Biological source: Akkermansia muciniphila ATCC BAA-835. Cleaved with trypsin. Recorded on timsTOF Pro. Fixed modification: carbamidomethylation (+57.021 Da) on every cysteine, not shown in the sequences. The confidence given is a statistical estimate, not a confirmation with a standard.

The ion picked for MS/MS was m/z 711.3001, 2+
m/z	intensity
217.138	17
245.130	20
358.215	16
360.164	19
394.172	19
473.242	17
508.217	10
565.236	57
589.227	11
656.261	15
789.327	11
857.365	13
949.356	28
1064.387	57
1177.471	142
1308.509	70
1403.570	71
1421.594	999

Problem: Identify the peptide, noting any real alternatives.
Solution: {"IMIDCSHGNSCK": "confident"}

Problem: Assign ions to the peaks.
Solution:
394.172 y3
508.217 y4
565.236 y5
789.327 y7
949.356 y8
1064.387 y9
1177.471 y10
1308.509 y11
245.130 b2
358.215 b3
473.242 b4
857.365 b7
217.138 a2
1421.594 p

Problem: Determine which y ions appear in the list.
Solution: y3, y4, y5, y7, y8, y9, y10 and y11.